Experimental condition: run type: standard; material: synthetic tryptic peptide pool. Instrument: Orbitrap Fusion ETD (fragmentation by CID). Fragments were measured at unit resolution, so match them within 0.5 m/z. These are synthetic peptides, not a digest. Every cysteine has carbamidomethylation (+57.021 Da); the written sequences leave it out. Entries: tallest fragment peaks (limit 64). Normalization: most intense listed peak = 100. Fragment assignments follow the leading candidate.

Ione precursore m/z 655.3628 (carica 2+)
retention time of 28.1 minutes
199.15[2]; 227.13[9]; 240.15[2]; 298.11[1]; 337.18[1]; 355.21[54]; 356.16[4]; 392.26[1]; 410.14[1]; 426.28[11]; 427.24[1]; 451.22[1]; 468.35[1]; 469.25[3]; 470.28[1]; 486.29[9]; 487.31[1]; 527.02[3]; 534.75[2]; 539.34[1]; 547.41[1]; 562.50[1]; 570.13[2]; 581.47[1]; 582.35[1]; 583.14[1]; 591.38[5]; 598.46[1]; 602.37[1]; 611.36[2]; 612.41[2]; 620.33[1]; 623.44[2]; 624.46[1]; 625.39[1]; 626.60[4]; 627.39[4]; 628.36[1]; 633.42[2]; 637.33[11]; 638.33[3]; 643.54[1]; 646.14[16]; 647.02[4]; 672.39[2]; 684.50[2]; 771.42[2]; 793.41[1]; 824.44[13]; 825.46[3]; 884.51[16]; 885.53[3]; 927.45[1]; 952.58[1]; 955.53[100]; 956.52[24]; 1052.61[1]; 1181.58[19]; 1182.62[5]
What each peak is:
- y3, 355.21
- y4, 426.28
- y8, 824.44
- y12, 1181.58
- y12^2+, 591.38
- b5, 486.29
- b7, 684.50
- b8, 771.42
- b9, 884.51
- b10, 955.53
- b11, 1052.61
- b11^2+, 527.02
- y2-H2O, 240.15
- b5-NH3, 469.25
- precursor-H2O^2+, 646.14
- y3 M+1, 356.16
- y4 M+1, 427.24
- b5-NH3 M+1, 470.28
- b5 M+1, 487.31
- y8 M+1, 825.46
- b9 M+1, 885.53
- b10 M+1, 956.52
- y12 M+1, 1182.62
Candidate: KAASQPTSLAPE(-h2o)K
Probability: 0.90
Next best: nothing close
Calculated mass: 1308.7038 Da
Explained intensity: 79%
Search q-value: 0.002
Neutral mass: 1308.711 Da
Order taken from the database: A2-Q5, P6-T7, E12-K13